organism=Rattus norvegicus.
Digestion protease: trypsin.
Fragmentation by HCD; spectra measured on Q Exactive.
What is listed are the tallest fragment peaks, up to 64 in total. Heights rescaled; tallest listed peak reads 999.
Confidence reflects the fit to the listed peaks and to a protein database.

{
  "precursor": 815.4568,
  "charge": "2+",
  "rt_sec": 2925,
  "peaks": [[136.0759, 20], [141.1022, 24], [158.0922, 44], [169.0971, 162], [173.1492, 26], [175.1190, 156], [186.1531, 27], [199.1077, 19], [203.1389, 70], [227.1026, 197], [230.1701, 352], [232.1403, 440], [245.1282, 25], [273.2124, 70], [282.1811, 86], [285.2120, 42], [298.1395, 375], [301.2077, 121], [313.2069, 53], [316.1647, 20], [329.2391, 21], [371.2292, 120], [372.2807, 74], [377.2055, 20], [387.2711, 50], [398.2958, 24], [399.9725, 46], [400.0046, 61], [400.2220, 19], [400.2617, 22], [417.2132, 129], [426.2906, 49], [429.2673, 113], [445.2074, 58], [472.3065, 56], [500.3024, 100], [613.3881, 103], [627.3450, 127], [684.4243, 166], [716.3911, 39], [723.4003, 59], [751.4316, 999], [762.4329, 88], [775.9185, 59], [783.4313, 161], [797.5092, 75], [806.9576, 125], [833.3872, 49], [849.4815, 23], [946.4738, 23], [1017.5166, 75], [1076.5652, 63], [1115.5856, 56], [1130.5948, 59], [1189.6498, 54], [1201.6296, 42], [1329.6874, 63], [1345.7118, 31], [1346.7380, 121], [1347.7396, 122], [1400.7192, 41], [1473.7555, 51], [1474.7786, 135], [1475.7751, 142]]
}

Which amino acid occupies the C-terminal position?
Arginine, written R.

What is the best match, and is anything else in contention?
[+229.1629]-AQAIAIGQAMVDGR, probability 0.90

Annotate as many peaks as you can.
y1 = 175.1190 | y2 = 232.1403 | y8 = 833.3872 | y9 = 946.4738 | y10 = 1017.5166 | y11 = 1130.5948 | y12 = 1201.6296 | y13 = 1329.6874 | b1 = 301.2077 | b2 = 429.2673 | b3 = 500.3024 | b4 = 613.3881 | b5 = 684.4243 | b6 = 797.5092 | y1-NH3 = 158.0922 | a1 = 273.2124 | a3 = 472.3065 | intact tag = 230.1701

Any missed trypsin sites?
Zero missed sites.